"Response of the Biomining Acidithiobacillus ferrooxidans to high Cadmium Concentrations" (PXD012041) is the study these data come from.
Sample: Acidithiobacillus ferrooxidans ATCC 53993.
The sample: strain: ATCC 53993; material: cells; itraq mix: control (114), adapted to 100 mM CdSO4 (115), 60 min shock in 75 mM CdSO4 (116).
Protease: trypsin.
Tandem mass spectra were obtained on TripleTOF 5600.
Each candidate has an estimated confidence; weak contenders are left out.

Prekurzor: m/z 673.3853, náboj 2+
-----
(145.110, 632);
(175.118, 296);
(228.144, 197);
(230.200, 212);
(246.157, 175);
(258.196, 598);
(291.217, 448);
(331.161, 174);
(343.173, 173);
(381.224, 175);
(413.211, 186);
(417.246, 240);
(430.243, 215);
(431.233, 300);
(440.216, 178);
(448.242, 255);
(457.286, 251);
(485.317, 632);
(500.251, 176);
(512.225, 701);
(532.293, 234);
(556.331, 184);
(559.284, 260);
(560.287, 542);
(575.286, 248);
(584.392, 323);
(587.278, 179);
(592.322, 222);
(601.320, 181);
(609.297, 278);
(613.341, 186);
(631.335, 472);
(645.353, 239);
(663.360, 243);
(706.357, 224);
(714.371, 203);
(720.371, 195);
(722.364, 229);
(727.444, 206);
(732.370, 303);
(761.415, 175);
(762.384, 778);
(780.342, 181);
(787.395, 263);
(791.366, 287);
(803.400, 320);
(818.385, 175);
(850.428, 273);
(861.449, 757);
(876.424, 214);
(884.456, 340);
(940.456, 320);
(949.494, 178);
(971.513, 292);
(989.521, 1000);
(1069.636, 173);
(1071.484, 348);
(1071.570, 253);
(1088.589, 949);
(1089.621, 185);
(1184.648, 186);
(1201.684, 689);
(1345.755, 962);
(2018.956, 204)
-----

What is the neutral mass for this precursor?
1344.756 Da; that is (m/z − 1.00728) times 2.

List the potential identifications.
(+144.10)-IVQVMASLNAR, probability 0.99

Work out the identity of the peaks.
175.12 y(1); 246.16 y(2); 762.38 y(7); 861.45 y(8); 431.23 y(8)++; 989.52 y(9); 1088.59 y(10); 258.20 b(1); 485.32 b(3); 584.39 b(4); 228.14 y(2)-H2O; 343.17 y(3)-NH3; 613.34 y(6)-H2O; 971.51 y(9)-H2O; 1071.57 y(10)-NH3; 230.20 a(1); 145.11 cleaved tag

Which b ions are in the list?
b1, b3 and b4.

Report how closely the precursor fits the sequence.
The calculated m/z is 673.3907, so the error is -8.1 ppm.

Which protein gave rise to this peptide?
Metalloprotease TldD (DN052_09525, A0A2W1KG02), residues 155 to 165.